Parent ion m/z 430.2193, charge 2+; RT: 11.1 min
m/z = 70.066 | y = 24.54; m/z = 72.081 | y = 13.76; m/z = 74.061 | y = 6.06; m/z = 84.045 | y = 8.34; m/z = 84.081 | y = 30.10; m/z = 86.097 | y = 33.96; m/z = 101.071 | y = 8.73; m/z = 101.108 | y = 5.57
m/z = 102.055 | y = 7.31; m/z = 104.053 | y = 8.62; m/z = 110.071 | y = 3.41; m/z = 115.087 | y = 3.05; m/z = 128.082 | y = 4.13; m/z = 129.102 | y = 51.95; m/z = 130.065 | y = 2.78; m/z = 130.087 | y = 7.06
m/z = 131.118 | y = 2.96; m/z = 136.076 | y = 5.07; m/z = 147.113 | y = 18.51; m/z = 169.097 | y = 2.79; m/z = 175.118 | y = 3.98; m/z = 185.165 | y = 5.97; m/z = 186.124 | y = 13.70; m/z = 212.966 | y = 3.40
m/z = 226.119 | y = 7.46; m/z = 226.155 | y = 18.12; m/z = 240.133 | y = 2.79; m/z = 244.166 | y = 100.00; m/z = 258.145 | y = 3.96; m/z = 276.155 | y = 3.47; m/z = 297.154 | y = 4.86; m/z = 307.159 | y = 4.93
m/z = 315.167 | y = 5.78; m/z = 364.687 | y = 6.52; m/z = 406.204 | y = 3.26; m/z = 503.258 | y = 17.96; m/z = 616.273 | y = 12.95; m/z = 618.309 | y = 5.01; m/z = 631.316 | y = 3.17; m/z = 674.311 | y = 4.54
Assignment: GKEWDPK
Est. probability: 99%
Error: +0.6 ppm; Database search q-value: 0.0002; Protein match: Phosphoenolpyruvate carboxykinase, cytosolic [GTP] (PCK1, Q8HYZ4); Species: Bos taurus; Precursor neutral mass: 858.424 Da; Residues whose order the peaks leave open: G1-K2, W4-D5
Assignments:
m/z = 70.066 | y = 24.54 | ion = imm. P; m/z = 72.081 | y = 13.76 | ion = unknown; m/z = 74.061 | y = 6.06 | ion = unknown; m/z = 84.045 | y = 8.34 | ion = imm. E-H2O; m/z = 84.081 | y = 30.10 | ion = imm. K-NH3; m/z = 86.097 | y = 33.96 | ion = unknown; m/z = 101.071 | y = 8.73 | ion = unknown; m/z = 101.108 | y = 5.57 | ion = imm. K
m/z = 102.055 | y = 7.31 | ion = imm. E; m/z = 104.053 | y = 8.62 | ion = unknown; m/z = 110.071 | y = 3.41 | ion = unknown; m/z = 115.087 | y = 3.05 | ion = unknown; m/z = 128.082 | y = 4.13 | ion = unknown; m/z = 129.102 | y = 51.95 | ion = y1-H2O; m/z = 130.065 | y = 2.78 | ion = unknown; m/z = 130.087 | y = 7.06 | ion = y1-NH3
m/z = 131.118 | y = 2.96 | ion = unknown; m/z = 136.076 | y = 5.07 | ion = unknown; m/z = 147.113 | y = 18.51 | ion = y1; m/z = 169.097 | y = 2.79 | ion = b2-NH3; m/z = 175.118 | y = 3.98 | ion = unknown; m/z = 185.165 | y = 5.97 | ion = unknown; m/z = 186.124 | y = 13.70 | ion = b2; m/z = 212.966 | y = 3.40 | ion = unknown
m/z = 226.119 | y = 7.46 | ion = unknown; m/z = 226.155 | y = 18.12 | ion = y2-H2O; m/z = 240.133 | y = 2.79 | ion = int(KE-H2O); m/z = 244.166 | y = 100.00 | ion = y2; m/z = 258.145 | y = 3.96 | ion = int(KE); m/z = 276.155 | y = 3.47 | ion = unknown; m/z = 297.154 | y = 4.86 | ion = b3-H2O; m/z = 307.159 | y = 4.93 | ion = unknown
m/z = 315.167 | y = 5.78 | ion = b3; m/z = 364.687 | y = 6.52 | ion = unknown; m/z = 406.204 | y = 3.26 | ion = unknown; m/z = 503.258 | y = 17.96 | ion = unknown; m/z = 616.273 | y = 12.95 | ion = b5; m/z = 618.309 | y = 5.01 | ion = unknown; m/z = 631.316 | y = 3.17 | ion = unknown; m/z = 674.311 | y = 4.54 | ion = y5

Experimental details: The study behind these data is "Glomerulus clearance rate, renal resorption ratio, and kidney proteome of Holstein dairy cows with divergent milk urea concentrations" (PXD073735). Species: Bos taurus. Cleaved with trypsin. Note that the instrument was Q Exactive HF.